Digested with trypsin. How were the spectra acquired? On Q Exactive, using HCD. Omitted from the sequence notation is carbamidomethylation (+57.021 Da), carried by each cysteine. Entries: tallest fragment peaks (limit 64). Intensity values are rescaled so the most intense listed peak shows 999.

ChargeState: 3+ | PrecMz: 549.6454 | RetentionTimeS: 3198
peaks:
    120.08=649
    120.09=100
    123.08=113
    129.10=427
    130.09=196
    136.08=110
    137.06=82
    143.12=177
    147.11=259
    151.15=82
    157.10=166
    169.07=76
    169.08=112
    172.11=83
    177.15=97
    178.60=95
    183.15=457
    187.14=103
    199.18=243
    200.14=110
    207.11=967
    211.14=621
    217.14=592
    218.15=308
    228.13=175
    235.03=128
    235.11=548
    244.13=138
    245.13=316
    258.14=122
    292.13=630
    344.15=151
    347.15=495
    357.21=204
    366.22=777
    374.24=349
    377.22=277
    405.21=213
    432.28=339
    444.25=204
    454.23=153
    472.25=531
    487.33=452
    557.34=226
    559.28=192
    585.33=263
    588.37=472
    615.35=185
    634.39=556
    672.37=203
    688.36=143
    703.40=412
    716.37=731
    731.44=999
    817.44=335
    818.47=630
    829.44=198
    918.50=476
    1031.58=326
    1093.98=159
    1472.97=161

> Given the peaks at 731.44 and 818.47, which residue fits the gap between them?
The match is serine (S): gap 87.03, residue mass 87.03.

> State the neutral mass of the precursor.
Using (m/z − 1.00728) × 3, the mass is 1645.914 Da.

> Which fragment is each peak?
120.08 immonium F | 129.10 y1-H2O | 130.09 y1-NH3 | 147.11 y1 | 217.14 a2 | 245.13 b2 | 344.15 internal DDL | 357.21 y3-NH3 | 366.22 y6^2 | 374.24 y3 | 487.33 y4 | 634.39 y5 | 688.36 a6 | 716.37 b6 | 731.44 y6 | 818.47 y7 | 829.44 b7

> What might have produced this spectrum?
MIKDDLLSPFINLK
Confidence: 0.99